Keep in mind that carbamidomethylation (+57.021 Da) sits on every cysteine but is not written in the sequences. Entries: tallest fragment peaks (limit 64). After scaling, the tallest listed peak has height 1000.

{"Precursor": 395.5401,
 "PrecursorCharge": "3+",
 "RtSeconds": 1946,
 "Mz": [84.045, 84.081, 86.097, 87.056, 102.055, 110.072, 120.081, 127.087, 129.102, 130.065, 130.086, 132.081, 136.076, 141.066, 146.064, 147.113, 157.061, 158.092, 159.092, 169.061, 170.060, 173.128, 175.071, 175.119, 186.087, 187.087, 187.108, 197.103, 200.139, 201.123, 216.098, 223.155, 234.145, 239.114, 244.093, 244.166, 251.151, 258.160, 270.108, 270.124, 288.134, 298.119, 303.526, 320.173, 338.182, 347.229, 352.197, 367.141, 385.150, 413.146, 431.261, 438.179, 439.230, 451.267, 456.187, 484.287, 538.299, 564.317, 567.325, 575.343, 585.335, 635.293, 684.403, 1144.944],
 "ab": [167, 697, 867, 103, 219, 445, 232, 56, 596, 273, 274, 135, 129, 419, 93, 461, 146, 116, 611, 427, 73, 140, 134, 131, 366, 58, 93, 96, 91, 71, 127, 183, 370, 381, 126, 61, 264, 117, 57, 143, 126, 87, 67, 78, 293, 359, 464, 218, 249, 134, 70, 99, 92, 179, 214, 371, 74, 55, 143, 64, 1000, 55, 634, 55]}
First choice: ANEWVTHISK, probability 99%
Modified residues: none
Chemical formula: C53H81N15O16
Calculated mass: 1183.5986 Da
Precursor error: -0.1 ppm
Organism: Schistosoma mansoni
Precursor neutral mass: 1183.598 Da
Residues whose order the peaks leave open: A1-N2, E3-W4
Peak annotations:
- y(1), 147.113
- y(2), 234.145
- y(3), 347.229
- y(4), 484.287
- y(5), 585.335
- y(6), 684.403
- b(2), 186.087
- y(1)-H2O, 129.102
- y(1)-NH3, 130.086
- y(5)-H2O, 567.325
- b(2)-NH3, 169.061
- a(2), 158.092
- int(VT-CO), 173.128
- int(VT), 201.123
- int(NE-CO), 216.098
- int(HI-CO), 223.155
- int(TH), 239.114
- int(NE), 244.093
- int(HI), 251.151
- int(VTH-H2O), 320.173
- int(VTH), 338.182
- int(THI), 352.197
- int(THIS), 439.230
- int(VTHI), 451.267
- imm(E-H2O), 84.045
- imm(K-NH3), 84.081
- imm(L/I), 86.097
- imm(N), 87.056
- imm(E), 102.055
- imm(H), 110.072
- imm(W), 159.092

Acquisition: The sample was obtained from Schistosoma mansoni. Recorded for this sample: material: esophageal fragment; time: adult, 45 days after mouse infection. For digestion, trypsin was used.